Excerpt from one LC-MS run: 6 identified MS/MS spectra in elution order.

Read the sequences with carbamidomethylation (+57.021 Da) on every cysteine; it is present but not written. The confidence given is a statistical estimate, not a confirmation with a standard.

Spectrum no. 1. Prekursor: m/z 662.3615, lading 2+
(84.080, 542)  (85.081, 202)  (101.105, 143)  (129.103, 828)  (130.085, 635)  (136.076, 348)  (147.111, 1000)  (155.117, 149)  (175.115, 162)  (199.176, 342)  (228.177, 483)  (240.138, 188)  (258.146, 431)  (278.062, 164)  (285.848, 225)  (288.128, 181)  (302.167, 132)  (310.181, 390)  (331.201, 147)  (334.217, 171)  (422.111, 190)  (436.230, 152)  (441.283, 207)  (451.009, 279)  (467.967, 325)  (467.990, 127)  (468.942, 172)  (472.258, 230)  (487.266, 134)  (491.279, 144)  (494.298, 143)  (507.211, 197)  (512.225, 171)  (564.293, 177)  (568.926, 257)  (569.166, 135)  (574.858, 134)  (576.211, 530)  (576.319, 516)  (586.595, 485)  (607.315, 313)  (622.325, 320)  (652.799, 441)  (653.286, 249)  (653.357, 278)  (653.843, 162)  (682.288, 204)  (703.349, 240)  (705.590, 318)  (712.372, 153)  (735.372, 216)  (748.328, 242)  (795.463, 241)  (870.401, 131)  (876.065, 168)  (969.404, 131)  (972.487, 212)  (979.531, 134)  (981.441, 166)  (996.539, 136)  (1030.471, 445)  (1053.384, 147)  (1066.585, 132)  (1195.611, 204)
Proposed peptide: KEAAESTLLAYK
Probability correct: 0.99
Other candidates: none
Ion assignments:
(84.080, 542) [immonium K-NH3]  (85.081, 202) [unassigned]  (101.105, 143) [unassigned]  (129.103, 828) [y1-H2O]  (130.085, 635) [y1-NH3]  (136.076, 348) [immonium Y]  (147.111, 1000) [y1]  (155.117, 149) [unassigned]  (175.115, 162) [unassigned]  (199.176, 342) [unassigned]  (228.177, 483) [unassigned]  (240.138, 188) [b2-H2O]  (258.146, 431) [b2]  (278.062, 164) [unassigned]  (285.848, 225) [unassigned]  (288.128, 181) [unassigned]  (302.167, 132) [unassigned]  (310.181, 390) [y2]  (331.201, 147) [unassigned]  (334.217, 171) [unassigned]  (422.111, 190) [unassigned]  (436.230, 152) [unassigned]  (441.283, 207) [unassigned]  (451.009, 279) [unassigned]  (467.967, 325) [unassigned]  (467.990, 127) [unassigned]  (468.942, 172) [unassigned]  (472.258, 230) [b9²⁺]  (487.266, 134) [unassigned]  (491.279, 144) [unassigned]  (494.298, 143) [y4]  (507.211, 197) [unassigned]  (512.225, 171) [unassigned]  (564.293, 177) [unassigned]  (568.926, 257) [unassigned]  (569.166, 135) [unassigned]  (574.858, 134) [unassigned]  (576.211, 530) [unassigned]  (576.319, 516) [unassigned]  (586.595, 485) [unassigned]  (607.315, 313) [unassigned]  (622.325, 320) [unassigned]  (652.799, 441) [unassigned]  (653.286, 249) [unassigned]  (653.357, 278) [prec-H2O²⁺]  (653.843, 162) [prec-NH3²⁺]  (682.288, 204) [unassigned]  (703.349, 240) [unassigned]  (705.590, 318) [unassigned]  (712.372, 153) [unassigned]  (735.372, 216) [unassigned]  (748.328, 242) [unassigned]  (795.463, 241) [y7]  (870.401, 131) [unassigned]  (876.065, 168) [unassigned]  (969.404, 131) [unassigned]  (972.487, 212) [unassigned]  (979.531, 134) [unassigned]  (981.441, 166) [unassigned]  (996.539, 136) [b10-H2O]  (1030.471, 445) [unassigned]  (1053.384, 147) [unassigned]  (1066.585, 132) [y10]  (1195.611, 204) [y11]

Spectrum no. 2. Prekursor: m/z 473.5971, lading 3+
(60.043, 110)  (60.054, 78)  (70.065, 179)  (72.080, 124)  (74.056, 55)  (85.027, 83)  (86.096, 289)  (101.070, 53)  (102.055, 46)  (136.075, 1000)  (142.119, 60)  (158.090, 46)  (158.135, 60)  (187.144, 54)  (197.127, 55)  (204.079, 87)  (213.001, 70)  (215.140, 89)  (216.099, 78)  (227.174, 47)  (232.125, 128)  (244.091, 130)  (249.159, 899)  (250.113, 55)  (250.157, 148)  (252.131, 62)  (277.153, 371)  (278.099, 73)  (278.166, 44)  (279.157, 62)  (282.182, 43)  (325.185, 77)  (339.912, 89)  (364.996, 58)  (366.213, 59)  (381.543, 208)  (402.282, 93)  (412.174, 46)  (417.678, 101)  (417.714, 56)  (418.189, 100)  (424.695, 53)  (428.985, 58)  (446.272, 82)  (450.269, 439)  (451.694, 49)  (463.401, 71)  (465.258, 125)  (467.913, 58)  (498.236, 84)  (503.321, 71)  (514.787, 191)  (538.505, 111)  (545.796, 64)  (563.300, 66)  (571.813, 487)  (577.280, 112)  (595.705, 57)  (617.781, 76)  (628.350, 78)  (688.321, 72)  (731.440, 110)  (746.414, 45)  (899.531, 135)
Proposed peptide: YLNEPALDTVKR
Probability correct: 0.99
Other candidates: none
Ion assignments:
(60.043, 110) [unassigned]  (60.054, 78) [unassigned]  (70.065, 179) [immonium P]  (72.080, 124) [immonium V]  (74.056, 55) [unassigned]  (85.027, 83) [unassigned]  (86.096, 289) [immonium L/I]  (101.070, 53) [unassigned]  (102.055, 46) [immonium E]  (136.075, 1000) [immonium Y]  (142.119, 60) [unassigned]  (158.090, 46) [y1-NH3]  (158.135, 60) [unassigned]  (187.144, 54) [unassigned]  (197.127, 55) [unassigned]  (204.079, 87) [unassigned]  (213.001, 70) [unassigned]  (215.140, 89) [unassigned]  (216.099, 78) [int NE-CO]  (227.174, 47) [unassigned]  (232.125, 128) [unassigned]  (244.091, 130) [int NE]  (249.159, 899) [a2]  (250.113, 55) [unassigned]  (250.157, 148) [unassigned]  (252.131, 62) [unassigned]  (277.153, 371) [b2]  (278.099, 73) [unassigned]  (278.166, 44) [unassigned]  (279.157, 62) [unassigned]  (282.182, 43) [int PAL]  (325.185, 77) [unassigned]  (339.912, 89) [unassigned]  (364.996, 58) [unassigned]  (366.213, 59) [unassigned]  (381.543, 208) [y10³⁺]  (402.282, 93) [y3]  (412.174, 46) [unassigned]  (417.678, 101) [unassigned]  (417.714, 56) [unassigned]  (418.189, 100) [unassigned]  (424.695, 53) [unassigned]  (428.985, 58) [unassigned]  (446.272, 82) [unassigned]  (450.269, 439) [y8²⁺]  (451.694, 49) [unassigned]  (463.401, 71) [unassigned]  (465.258, 125) [unassigned]  (467.913, 58) [prec-NH3³⁺]  (498.236, 84) [unassigned]  (503.321, 71) [y4]  (514.787, 191) [y9²⁺]  (538.505, 111) [unassigned]  (545.796, 64) [unassigned]  (563.300, 66) [y10-NH3²⁺]  (571.813, 487) [y10²⁺]  (577.280, 112) [unassigned]  (595.705, 57) [unassigned]  (617.781, 76) [unassigned]  (628.350, 78) [y11²⁺]  (688.321, 72) [b6]  (731.440, 110) [y6]  (746.414, 45) [unassigned]  (899.531, 135) [y8]

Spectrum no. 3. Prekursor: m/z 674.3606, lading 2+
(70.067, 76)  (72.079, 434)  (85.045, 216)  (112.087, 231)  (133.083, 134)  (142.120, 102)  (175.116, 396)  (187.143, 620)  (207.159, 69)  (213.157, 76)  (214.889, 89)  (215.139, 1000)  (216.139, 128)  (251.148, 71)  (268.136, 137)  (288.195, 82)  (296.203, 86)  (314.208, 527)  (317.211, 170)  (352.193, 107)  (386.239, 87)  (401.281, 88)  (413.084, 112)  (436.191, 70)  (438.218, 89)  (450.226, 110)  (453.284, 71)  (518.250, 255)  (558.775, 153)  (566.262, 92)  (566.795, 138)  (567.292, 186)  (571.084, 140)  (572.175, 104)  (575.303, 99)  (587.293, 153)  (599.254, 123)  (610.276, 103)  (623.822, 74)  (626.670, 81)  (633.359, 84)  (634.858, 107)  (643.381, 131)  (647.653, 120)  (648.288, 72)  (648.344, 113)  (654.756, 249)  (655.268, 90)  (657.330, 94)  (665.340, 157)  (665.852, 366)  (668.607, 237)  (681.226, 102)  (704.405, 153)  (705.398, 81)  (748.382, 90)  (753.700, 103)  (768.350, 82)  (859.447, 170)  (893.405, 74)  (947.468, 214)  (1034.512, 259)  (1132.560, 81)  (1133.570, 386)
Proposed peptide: TIVSNESSEIIR
Probability correct: 0.99
Other candidates: none
Ion assignments:
(70.067, 76) [unassigned]  (72.079, 434) [immonium V]  (85.045, 216) [unassigned]  (112.087, 231) [immonium R-NH3]  (133.083, 134) [unassigned]  (142.120, 102) [unassigned]  (175.116, 396) [y1]  (187.143, 620) [a2]  (207.159, 69) [unassigned]  (213.157, 76) [int IV]  (214.889, 89) [unassigned]  (215.139, 1000) [b2]  (216.139, 128) [unassigned]  (251.148, 71) [unassigned]  (268.136, 137) [unassigned]  (288.195, 82) [unassigned]  (296.203, 86) [b3-H2O]  (314.208, 527) [b3]  (317.211, 170) [unassigned]  (352.193, 107) [unassigned]  (386.239, 87) [unassigned]  (401.281, 88) [y3]  (413.084, 112) [unassigned]  (436.191, 70) [unassigned]  (438.218, 89) [unassigned]  (450.226, 110) [unassigned]  (453.284, 71) [unassigned]  (518.250, 255) [unassigned]  (558.775, 153) [y10-NH3²⁺]  (566.262, 92) [unassigned]  (566.795, 138) [unassigned]  (567.292, 186) [y10²⁺]  (571.084, 140) [unassigned]  (572.175, 104) [unassigned]  (575.303, 99) [unassigned]  (587.293, 153) [unassigned]  (599.254, 123) [unassigned]  (610.276, 103) [unassigned]  (623.822, 74) [unassigned]  (626.670, 81) [unassigned]  (633.359, 84) [unassigned]  (634.858, 107) [unassigned]  (643.381, 131) [unassigned]  (647.653, 120) [unassigned]  (648.288, 72) [unassigned]  (648.344, 113) [unassigned]  (654.756, 249) [unassigned]  (655.268, 90) [unassigned]  (657.330, 94) [unassigned]  (665.340, 157) [unassigned]  (665.852, 366) [prec-NH3²⁺]  (668.607, 237) [unassigned]  (681.226, 102) [unassigned]  (704.405, 153) [y6]  (705.398, 81) [unassigned]  (748.382, 90) [unassigned]  (753.700, 103) [unassigned]  (768.350, 82) [unassigned]  (859.447, 170) [unassigned]  (893.405, 74) [unassigned]  (947.468, 214) [y8]  (1034.512, 259) [y9]  (1132.560, 81) [unassigned]  (1133.570, 386) [y10]

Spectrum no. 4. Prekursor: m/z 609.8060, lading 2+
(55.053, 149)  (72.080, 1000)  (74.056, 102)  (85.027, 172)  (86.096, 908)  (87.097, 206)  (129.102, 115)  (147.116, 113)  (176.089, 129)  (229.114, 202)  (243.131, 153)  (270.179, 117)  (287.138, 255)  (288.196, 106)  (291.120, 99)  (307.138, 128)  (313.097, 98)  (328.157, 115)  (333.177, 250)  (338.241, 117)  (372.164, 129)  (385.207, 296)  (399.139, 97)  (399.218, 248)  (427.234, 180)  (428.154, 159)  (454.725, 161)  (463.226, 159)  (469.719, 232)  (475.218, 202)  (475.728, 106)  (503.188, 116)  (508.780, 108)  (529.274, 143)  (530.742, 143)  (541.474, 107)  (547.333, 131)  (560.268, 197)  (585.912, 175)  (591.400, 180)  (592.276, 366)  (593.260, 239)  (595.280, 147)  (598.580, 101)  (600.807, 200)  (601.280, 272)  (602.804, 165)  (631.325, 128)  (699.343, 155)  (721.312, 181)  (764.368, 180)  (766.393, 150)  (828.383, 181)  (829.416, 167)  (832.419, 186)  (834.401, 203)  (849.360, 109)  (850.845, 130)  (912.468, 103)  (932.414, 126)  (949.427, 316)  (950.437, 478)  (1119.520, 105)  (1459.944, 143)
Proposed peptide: VGIDLEEGVCK
Probability correct: 0.99
Other candidates: none
Ion assignments:
(55.053, 149) [unassigned]  (72.080, 1000) [immonium V]  (74.056, 102) [unassigned]  (85.027, 172) [unassigned]  (86.096, 908) [immonium L/I]  (87.097, 206) [unassigned]  (129.102, 115) [a2]  (147.116, 113) [y1]  (176.089, 129) [unassigned]  (229.114, 202) [unassigned]  (243.131, 153) [unassigned]  (270.179, 117) [b3]  (287.138, 255) [unassigned]  (288.196, 106) [unassigned]  (291.120, 99) [unassigned]  (307.138, 128) [y2]  (313.097, 98) [unassigned]  (328.157, 115) [unassigned]  (333.177, 250) [unassigned]  (338.241, 117) [unassigned]  (372.164, 129) [unassigned]  (385.207, 296) [b4]  (399.139, 97) [unassigned]  (399.218, 248) [unassigned]  (427.234, 180) [unassigned]  (428.154, 159) [unassigned]  (454.725, 161) [unassigned]  (463.226, 159) [y4]  (469.719, 232) [unassigned]  (475.218, 202) [y8²⁺]  (475.728, 106) [unassigned]  (503.188, 116) [unassigned]  (508.780, 108) [unassigned]  (529.274, 143) [unassigned]  (530.742, 143) [unassigned]  (541.474, 107) [unassigned]  (547.333, 131) [unassigned]  (560.268, 197) [y10²⁺]  (585.912, 175) [unassigned]  (591.400, 180) [unassigned]  (592.276, 366) [y5]  (593.260, 239) [unassigned]  (595.280, 147) [unassigned]  (598.580, 101) [unassigned]  (600.807, 200) [prec-H2O²⁺]  (601.280, 272) [unassigned]  (602.804, 165) [unassigned]  (631.325, 128) [unassigned]  (699.343, 155) [unassigned]  (721.312, 181) [y6]  (764.368, 180) [unassigned]  (766.393, 150) [unassigned]  (828.383, 181) [unassigned]  (829.416, 167) [unassigned]  (832.419, 186) [unassigned]  (834.401, 203) [y7]  (849.360, 109) [unassigned]  (850.845, 130) [unassigned]  (912.468, 103) [b9]  (932.414, 126) [y8-NH3]  (949.427, 316) [y8]  (950.437, 478) [unassigned]  (1119.520, 105) [y10]  (1459.944, 143) [unassigned]

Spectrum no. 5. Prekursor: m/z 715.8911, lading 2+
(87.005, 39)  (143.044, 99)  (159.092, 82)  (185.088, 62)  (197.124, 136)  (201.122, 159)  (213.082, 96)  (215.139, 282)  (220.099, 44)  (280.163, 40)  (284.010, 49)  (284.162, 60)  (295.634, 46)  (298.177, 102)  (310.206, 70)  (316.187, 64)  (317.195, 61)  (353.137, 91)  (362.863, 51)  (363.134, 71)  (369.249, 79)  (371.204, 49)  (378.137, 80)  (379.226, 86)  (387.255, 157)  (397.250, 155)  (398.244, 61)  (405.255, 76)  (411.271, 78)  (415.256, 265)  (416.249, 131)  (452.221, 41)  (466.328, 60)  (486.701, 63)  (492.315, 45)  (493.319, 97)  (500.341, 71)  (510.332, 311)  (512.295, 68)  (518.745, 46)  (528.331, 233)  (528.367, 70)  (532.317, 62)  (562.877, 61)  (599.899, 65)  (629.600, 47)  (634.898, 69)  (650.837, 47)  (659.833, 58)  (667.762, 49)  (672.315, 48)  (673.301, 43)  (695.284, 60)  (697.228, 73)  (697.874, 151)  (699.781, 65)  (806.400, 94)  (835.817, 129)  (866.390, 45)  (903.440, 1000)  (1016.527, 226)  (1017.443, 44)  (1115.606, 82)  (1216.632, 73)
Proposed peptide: ITTVIPGTDESIGK
Probability correct: 0.90
Other candidates: none
Ion assignments:
(87.005, 39) [unassigned]  (143.044, 99) [unassigned]  (159.092, 82) [unassigned]  (185.088, 62) [unassigned]  (197.124, 136) [unassigned]  (201.122, 159) [int TV]  (213.082, 96) [unassigned]  (215.139, 282) [b2]  (220.099, 44) [unassigned]  (280.163, 40) [unassigned]  (284.010, 49) [unassigned]  (284.162, 60) [unassigned]  (295.634, 46) [unassigned]  (298.177, 102) [b3-H2O]  (310.206, 70) [unassigned]  (316.187, 64) [b3]  (317.195, 61) [unassigned]  (353.137, 91) [unassigned]  (362.863, 51) [unassigned]  (363.134, 71) [unassigned]  (369.249, 79) [unassigned]  (371.204, 49) [unassigned]  (378.137, 80) [unassigned]  (379.226, 86) [unassigned]  (387.255, 157) [unassigned]  (397.250, 155) [b4-H2O]  (398.244, 61) [unassigned]  (405.255, 76) [unassigned]  (411.271, 78) [unassigned]  (415.256, 265) [b4]  (416.249, 131) [unassigned]  (452.221, 41) [y9²⁺]  (466.328, 60) [unassigned]  (486.701, 63) [unassigned]  (492.315, 45) [unassigned]  (493.319, 97) [unassigned]  (500.341, 71) [a5]  (510.332, 311) [b5-H2O]  (512.295, 68) [unassigned]  (518.745, 46) [unassigned]  (528.331, 233) [b5]  (528.367, 70) [unassigned]  (532.317, 62) [unassigned]  (562.877, 61) [unassigned]  (599.899, 65) [unassigned]  (629.600, 47) [unassigned]  (634.898, 69) [unassigned]  (650.837, 47) [y13-NH3²⁺]  (659.833, 58) [unassigned]  (667.762, 49) [unassigned]  (672.315, 48) [unassigned]  (673.301, 43) [unassigned]  (695.284, 60) [unassigned]  (697.228, 73) [unassigned]  (697.874, 151) [unassigned]  (699.781, 65) [unassigned]  (806.400, 94) [y8]  (835.817, 129) [unassigned]  (866.390, 45) [unassigned]  (903.440, 1000) [y9]  (1016.527, 226) [y10]  (1017.443, 44) [unassigned]  (1115.606, 82) [y11]  (1216.632, 73) [y12]

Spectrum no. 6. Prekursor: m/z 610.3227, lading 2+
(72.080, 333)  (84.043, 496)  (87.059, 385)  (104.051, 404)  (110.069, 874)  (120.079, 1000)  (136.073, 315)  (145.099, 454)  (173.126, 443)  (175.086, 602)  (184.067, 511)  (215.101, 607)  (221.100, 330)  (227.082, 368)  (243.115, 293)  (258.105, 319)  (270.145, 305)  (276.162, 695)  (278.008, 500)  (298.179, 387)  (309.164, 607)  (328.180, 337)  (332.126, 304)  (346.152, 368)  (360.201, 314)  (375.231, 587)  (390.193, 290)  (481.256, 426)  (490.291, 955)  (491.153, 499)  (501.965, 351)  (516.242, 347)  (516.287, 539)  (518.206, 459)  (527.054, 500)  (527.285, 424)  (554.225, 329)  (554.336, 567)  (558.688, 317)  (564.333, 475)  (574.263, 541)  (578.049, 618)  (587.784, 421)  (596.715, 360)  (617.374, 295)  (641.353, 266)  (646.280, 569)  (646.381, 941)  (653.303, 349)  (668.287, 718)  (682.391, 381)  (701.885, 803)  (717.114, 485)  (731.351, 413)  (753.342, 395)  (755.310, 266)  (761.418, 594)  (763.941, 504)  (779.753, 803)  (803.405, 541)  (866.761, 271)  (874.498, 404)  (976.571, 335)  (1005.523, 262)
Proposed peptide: VDMLDGVTITR
Probability correct: 0.99
Other candidates: none
Ion assignments:
(72.080, 333) [immonium V]  (84.043, 496) [unassigned]  (87.059, 385) [unassigned]  (104.051, 404) [immonium M]  (110.069, 874) [unassigned]  (120.079, 1000) [unassigned]  (136.073, 315) [unassigned]  (145.099, 454) [unassigned]  (173.126, 443) [unassigned]  (175.086, 602) [unassigned]  (184.067, 511) [unassigned]  (215.101, 607) [b2]  (221.100, 330) [unassigned]  (227.082, 368) [unassigned]  (243.115, 293) [unassigned]  (258.105, 319) [unassigned]  (270.145, 305) [unassigned]  (276.162, 695) [y2]  (278.008, 500) [unassigned]  (298.179, 387) [unassigned]  (309.164, 607) [unassigned]  (328.180, 337) [unassigned]  (332.126, 304) [unassigned]  (346.152, 368) [unassigned]  (360.201, 314) [unassigned]  (375.231, 587) [unassigned]  (390.193, 290) [unassigned]  (481.256, 426) [unassigned]  (490.291, 955) [y4]  (491.153, 499) [unassigned]  (501.965, 351) [unassigned]  (516.242, 347) [unassigned]  (516.287, 539) [unassigned]  (518.206, 459) [unassigned]  (527.054, 500) [unassigned]  (527.285, 424) [unassigned]  (554.225, 329) [unassigned]  (554.336, 567) [unassigned]  (558.688, 317) [unassigned]  (564.333, 475) [unassigned]  (574.263, 541) [b5]  (578.049, 618) [unassigned]  (587.784, 421) [unassigned]  (596.715, 360) [unassigned]  (617.374, 295) [unassigned]  (641.353, 266) [unassigned]  (646.280, 569) [unassigned]  (646.381, 941) [y6]  (653.303, 349) [unassigned]  (668.287, 718) [unassigned]  (682.391, 381) [unassigned]  (701.885, 803) [unassigned]  (717.114, 485) [unassigned]  (731.351, 413) [unassigned]  (753.342, 395) [unassigned]  (755.310, 266) [unassigned]  (761.418, 594) [y7]  (763.941, 504) [unassigned]  (779.753, 803) [unassigned]  (803.405, 541) [unassigned]  (866.761, 271) [unassigned]  (874.498, 404) [y8]  (976.571, 335) [unassigned]  (1005.523, 262) [y9]

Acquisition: Sample organism: Morus alba. Experimental condition: material: suspension culture cells; extract: total protein, phenol extraction, tryptic digest; time: 24 h. Peptides were generated by digestion with trypsin. Instrument used: 6550 iFunnel Q-TOF LC/MS. Fragmentation used: CID.